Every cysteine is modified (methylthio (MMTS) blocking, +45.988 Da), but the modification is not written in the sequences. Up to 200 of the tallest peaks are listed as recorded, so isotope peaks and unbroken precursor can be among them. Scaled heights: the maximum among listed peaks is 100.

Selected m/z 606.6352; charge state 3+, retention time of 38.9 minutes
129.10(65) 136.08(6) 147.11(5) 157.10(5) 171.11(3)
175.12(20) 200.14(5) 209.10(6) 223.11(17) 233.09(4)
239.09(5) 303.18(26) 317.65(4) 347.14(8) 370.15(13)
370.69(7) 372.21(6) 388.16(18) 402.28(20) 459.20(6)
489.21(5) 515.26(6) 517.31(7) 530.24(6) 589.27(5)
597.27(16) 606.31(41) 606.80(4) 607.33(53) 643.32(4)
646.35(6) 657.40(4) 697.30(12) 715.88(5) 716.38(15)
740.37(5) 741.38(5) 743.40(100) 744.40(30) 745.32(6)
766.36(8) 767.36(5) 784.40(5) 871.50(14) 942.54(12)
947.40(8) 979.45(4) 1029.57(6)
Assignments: 175.12 (y1 +R); 402.28 (y3 +VK); 517.31 (y4 +D); 646.35 (y5 +E); 743.40 (y6 +P); 372.21 (y6²⁺); 871.50 (y7 +K); 942.54 (y8 +A); 715.88 (y13²⁺); 784.40 (y14²⁺ +H); 388.16 (b3 +SYH); 459.20 (b4 +A); 530.24 (b5 +A); 745.32 (b7 +SQ); 947.40 (b9 +MA); 233.09 (b2-H2O); 370.15 (b3-H2O); 223.11 (a2); 200.14 (internal AK); 209.10 (internal HA); 347.14 (internal SQM); 136.08 (immonium Y); 744.40 (y6 13C)
Suggested sequence: SYHAASQMAKPEDVKR [99%]
PTMs: none
Elemental formula: C77H124N24O25S
Calculated monoisotopic mass: 1816.8890 Da
Mass error: -2.9 ppm
Bond coverage: 12 of 15
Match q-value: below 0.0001
Residues the ladder does not order: S1-Y2, S6-Q7, V14-K15

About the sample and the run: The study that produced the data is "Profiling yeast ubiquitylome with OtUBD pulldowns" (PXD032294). The sample is from Saccharomyces cerevisiae. Yeast grown in YPD to mid-log phase and lysed by cryogrinding with NEM. Lysate was native or urea-denatured, then pulled down with OtUBD or control resin and eluted with glycine pH 2.5. Proteins were MMTS-alkylated, trypsin-digested and analysed by LC-MS/MS on a Q Exactive. The sample: material: whole cell lysate, affinity pulldown eluate; medium: YPD; time: mid-exponential phase. Proteins were cut into peptides with trypsin. MS instrument: Q Exactive.